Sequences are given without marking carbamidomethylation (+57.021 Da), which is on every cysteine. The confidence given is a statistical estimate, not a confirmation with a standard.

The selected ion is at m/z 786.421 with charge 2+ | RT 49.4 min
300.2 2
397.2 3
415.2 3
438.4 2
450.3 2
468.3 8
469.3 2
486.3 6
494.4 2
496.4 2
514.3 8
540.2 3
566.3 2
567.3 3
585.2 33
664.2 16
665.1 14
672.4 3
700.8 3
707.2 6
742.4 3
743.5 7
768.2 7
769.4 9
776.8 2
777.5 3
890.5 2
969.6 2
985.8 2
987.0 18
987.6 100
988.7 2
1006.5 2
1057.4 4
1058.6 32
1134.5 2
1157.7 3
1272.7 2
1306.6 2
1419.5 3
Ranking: {"VEADVAPPQVQGDLK[+6.0201]": "confident"}
Chemical formula: C62[13C]6H112N18O24; Calculated mass: 1570.8298 Da; Matched intensity: 71%; Taxon: Mus musculus; Precursor neutral mass: 1570.827 Da; Order taken from the database: V1-E2, P7-V10, G12-D13
Interpreted peaks:
300.2 2 b3
397.2 3 b4-H2O
415.2 3 b4
438.4 2 y4
450.3 2 ?
468.3 8 ?
469.3 2 ?
486.3 6 a5
494.4 2 y9 2+
496.4 2 b5-H2O
514.3 8 b5
540.2 3 ?
566.3 2 y5
567.3 3 b6-H2O
585.2 33 b6
664.2 16 b7-H2O
665.1 14 ?
672.4 3 y13 2+
700.8 3 ?
707.2 6 ?
742.4 3 ?
743.5 7 ?
768.2 7 ?
769.4 9 ?
776.8 2 ?
777.5 3 parent-H2O 2+
890.5 2 ?
969.6 2 y9-H2O
985.8 2 ?
987.0 18 ?
987.6 100 y9
988.7 2 ?
1006.5 2 b10
1057.4 4 ?
1058.6 32 y10
1134.5 2 b11
1157.7 3 y11
1272.7 2 y12
1306.6 2 b13
1419.5 3 b14

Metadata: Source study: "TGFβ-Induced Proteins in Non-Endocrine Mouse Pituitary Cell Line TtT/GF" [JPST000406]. Species sampled: Mus musculus. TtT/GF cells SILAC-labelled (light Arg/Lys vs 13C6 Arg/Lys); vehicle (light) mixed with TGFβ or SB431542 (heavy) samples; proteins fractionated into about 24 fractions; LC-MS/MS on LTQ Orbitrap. Sample conditions: strain: TtT/GF; material: cultured cells; silac mix: vehicle (light) and SB431542 TGFβ receptor I inhibitor (heavy); fraction: fraction 1. The protease used was trypsin. Measurements were performed with LTQ Orbitrap as the instrument. Fragment m/z values are accurate only to about 0.5.